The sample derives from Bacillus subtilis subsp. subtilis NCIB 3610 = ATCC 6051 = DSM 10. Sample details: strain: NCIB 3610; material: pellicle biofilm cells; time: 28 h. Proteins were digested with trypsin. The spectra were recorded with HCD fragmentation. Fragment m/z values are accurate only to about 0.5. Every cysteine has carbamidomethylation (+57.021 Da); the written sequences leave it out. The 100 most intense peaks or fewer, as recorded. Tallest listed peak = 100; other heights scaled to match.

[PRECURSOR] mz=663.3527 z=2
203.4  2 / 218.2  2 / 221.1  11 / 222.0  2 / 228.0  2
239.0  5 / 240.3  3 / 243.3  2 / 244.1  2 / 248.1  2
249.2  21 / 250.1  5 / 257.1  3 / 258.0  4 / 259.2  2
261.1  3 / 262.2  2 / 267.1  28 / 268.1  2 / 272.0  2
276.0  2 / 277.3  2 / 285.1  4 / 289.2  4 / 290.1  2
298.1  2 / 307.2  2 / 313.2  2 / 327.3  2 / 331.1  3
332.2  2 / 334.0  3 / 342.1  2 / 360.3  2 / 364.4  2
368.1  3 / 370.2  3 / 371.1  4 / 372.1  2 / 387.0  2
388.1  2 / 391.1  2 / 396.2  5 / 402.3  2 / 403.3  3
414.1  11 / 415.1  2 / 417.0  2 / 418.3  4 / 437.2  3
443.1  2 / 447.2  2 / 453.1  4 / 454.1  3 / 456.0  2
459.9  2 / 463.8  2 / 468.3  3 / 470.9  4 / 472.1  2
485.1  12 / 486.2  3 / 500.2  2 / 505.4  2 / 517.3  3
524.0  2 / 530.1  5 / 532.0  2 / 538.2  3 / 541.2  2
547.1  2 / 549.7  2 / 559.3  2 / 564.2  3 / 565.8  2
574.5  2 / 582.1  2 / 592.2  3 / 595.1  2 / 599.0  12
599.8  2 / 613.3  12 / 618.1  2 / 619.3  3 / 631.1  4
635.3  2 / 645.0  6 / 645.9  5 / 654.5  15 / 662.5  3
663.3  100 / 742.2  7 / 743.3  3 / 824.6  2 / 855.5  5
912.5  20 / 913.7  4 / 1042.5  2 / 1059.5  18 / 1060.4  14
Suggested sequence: EHFGLEKPVNR
ID confidence: secure
Monoisotopic mass: 1324.6888 Da; Cleavages seen: 8 of 10; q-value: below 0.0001; Organism: Bacillus subtilis; Observed mass: 1324.691 Da; Residues whose order the peaks leave open: P8-V9, N10-R11
Assignments:
267.1 → b2
912.5 → y8
1059.5 → y9
654.5 → precursor-H2O(2+)
1060.4 → y9 M+1
613.3 → y5
599.0 → y10(2+)
485.1 → y4
414.1 → b3
742.2 → y6
530.1 → y9(2+)
396.2 → b3-H2O
855.5 → y7
239.0 → a2
453.1 → b4-H2O
289.2 → y2
913.7 → y8 M+1
370.2 → y3-H2O
486.2 → y4 M+1
743.3 → y6 M+1
1042.5 → y9-NH3
415.1 → b3 M+1
443.1 → a4